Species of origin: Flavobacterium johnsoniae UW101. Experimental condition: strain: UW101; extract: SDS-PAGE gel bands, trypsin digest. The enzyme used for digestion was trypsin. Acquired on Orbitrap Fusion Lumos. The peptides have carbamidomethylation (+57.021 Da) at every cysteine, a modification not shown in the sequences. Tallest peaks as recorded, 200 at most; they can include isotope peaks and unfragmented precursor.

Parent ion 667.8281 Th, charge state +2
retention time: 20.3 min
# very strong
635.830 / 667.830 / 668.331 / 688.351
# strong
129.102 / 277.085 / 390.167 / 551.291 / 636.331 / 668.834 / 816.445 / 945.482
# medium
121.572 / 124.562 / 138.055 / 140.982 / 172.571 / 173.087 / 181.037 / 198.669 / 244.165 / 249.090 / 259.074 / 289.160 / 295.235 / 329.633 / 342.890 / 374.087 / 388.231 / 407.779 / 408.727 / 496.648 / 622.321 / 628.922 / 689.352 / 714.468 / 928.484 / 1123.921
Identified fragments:
ion	m/z
y2 +NR	289.16
y3 +V	388.23
y4 +Y	551.29
y5 +H	688.35
y6 +K	816.45
y6²⁺	408.73
y7 +E	945.48
b2 +M(+15.99)E	277.09
b3 +L	390.17
b2-H2O	259.07
a2	249.09
prec-CH4SO²⁺	635.83
prec²⁺	667.83
prec-CH4SO²⁺ M+1	636.33
prec²⁺ M+1	668.33
prec²⁺ M+2	668.83
y5 M+1	689.35
Proposed peptide: M(+15.99)ELEKHYVNR
Confidence in the match: 99%
Modifications: oxidation on M1; Elemental formula: C57H91N17O18S; Monoisotopic mass: 1333.6449 Da; Precursor error: -2.4 ppm; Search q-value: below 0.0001; Source protein: VIT family protein (Fjoh_4471, A5FBE1); Location: 1-10; Observed mass: 1333.642 Da; Order not shown by the fragments: M1-E2, N9-R10